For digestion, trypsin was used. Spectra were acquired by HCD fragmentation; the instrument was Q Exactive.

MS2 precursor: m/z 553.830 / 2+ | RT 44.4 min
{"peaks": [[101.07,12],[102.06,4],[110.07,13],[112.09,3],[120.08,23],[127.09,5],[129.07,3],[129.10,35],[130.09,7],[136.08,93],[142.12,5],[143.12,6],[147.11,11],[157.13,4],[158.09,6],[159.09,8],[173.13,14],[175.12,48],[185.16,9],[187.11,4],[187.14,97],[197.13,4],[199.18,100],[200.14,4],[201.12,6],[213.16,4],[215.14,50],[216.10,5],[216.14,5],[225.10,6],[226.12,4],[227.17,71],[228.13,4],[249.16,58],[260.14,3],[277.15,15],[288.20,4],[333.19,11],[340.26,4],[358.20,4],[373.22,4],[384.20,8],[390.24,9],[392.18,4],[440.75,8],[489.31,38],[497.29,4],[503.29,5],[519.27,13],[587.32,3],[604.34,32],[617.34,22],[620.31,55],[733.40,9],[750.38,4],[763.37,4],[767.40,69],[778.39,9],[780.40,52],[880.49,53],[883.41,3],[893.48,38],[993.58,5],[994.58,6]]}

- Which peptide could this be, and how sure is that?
  1. LLIYKVSN[Deamidated]R	almost certain, 98%

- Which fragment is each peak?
  112.09 [imm R-NH3], 136.08 [imm Y], 158.09 [y1-NH3], 175.12 [y1], 187.11 [internal-VS], 199.18 [a2], 227.17 [b2], 249.16 [internal-IY-CO], 277.15 [internal-IY], 340.26 [b3], 384.20 [y6²⁺], 440.75 [y7²⁺], 497.29 [y8²⁺], 587.32 [y5-NH3], 604.34 [y5], 750.38 [y6-NH3], 767.40 [y6], 880.49 [y7], 993.58 [y8], 994.58 [y8 M+1]

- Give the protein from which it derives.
  Probable non-functional immunoglobulin kappa variable 2D-24 (IGKV2D-24, A0A075B6R9, Homo sapiens), residues 71 to 79.

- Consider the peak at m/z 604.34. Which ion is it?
  The ion observed at m/z 604.34 is y5. It represents the last 5 residues (KVSNR), charge 1+.

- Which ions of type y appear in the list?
  y1, y5, y6, y7 and y8.